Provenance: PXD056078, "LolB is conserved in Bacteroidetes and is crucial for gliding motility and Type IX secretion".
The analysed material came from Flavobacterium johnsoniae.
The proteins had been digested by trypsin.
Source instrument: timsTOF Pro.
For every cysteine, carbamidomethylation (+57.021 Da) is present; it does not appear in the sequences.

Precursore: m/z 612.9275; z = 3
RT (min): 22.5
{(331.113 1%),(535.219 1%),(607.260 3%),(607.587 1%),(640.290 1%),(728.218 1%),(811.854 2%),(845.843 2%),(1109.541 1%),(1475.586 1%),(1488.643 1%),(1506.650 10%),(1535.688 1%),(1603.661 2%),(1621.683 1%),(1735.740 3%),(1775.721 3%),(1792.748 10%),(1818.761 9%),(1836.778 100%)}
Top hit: TNDPFDKNVQYDSAGK with a calcium ion in place of two protons (+37.947 Da) (unlocalised) - 90%
From protein: Outer membrane receptor for ferrienterochelin and colicins (SAMN05444388_108106, A0A1M5RDD6); Location: 699-714; Measured neutral mass: 1835.761 Da
Peak assignments: precursor = 1836.778; y13 = 1506.650; precursor-NH3+++ = 607.260; y15 = 1735.740; y14-H2O = 1603.661; b15++ = 845.843; b6 = 728.218; y6 = 640.290; y10 = 1109.541; y13-H2O = 1488.643; b9++ = 535.219; y14 = 1621.683; b12 = 1475.586